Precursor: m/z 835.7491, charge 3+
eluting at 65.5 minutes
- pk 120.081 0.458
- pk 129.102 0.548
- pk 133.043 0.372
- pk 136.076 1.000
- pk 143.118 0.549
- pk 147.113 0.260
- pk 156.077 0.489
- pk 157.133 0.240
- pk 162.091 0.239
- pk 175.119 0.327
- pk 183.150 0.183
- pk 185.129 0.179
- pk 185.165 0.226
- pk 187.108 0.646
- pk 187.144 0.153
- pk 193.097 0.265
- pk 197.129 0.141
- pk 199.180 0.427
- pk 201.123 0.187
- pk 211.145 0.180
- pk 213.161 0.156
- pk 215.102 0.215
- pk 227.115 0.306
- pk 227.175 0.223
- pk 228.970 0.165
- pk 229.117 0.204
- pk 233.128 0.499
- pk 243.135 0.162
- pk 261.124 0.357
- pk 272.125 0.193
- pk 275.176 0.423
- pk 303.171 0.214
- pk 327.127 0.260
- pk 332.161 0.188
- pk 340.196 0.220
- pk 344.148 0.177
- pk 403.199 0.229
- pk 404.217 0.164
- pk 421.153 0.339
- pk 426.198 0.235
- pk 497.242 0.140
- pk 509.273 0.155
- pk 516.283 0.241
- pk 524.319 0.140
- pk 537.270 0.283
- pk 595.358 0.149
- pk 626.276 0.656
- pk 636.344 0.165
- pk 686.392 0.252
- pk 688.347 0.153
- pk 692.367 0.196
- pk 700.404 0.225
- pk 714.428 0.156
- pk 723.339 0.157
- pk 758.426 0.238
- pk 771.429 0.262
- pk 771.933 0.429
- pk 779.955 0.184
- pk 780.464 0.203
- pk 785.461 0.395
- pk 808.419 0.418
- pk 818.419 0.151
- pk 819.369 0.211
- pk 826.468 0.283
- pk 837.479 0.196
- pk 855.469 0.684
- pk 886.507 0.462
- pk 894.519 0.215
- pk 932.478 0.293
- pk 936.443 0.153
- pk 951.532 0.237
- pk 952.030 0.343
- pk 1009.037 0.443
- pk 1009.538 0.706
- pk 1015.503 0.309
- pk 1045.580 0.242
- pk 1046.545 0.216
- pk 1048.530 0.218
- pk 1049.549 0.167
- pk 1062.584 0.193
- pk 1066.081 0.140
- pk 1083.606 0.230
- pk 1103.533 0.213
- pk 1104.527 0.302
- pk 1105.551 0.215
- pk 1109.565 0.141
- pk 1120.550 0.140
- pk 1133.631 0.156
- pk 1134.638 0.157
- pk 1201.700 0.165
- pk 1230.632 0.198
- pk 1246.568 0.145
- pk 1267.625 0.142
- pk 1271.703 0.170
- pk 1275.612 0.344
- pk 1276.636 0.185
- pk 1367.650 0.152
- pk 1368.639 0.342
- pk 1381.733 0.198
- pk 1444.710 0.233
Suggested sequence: VKVEVMVTPSC[Carbamidomethyl]PYC[Carbamidomethyl]PYAALLAH
Confidence: 99%
PTMs: carbamidomethylation on C11 and carbamidomethylation on C14 | Measured neutral mass: 2504.225 Da | Peptide ends: one end was not made by the enzyme | Order taken from the database: V1-M6, P9-C11, P12-Y13, A18-L19
Peak annotations: 156.077 y(1), 227.115 y(2), 340.196 y(3), 524.319 y(5), 595.358 y(6), 758.426 y(7), 855.469 y(8), 1015.503 y(9), 1275.612 y(11), 686.392 b(6), 785.461 b(7), 886.507 b(8), 1230.632 b(11), 211.145 b(2)-NH3, 133.043 immonium C(cam), 136.076 immonium Y

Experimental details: Recorded for this sample: organism: Metallosphaera javensis; material: whole cells; treatment: none (host monoculture). Proteolytic enzyme: trypsin. The instrument in this experiment was Orbitrap Exploris 480; ions were fragmented by HCD.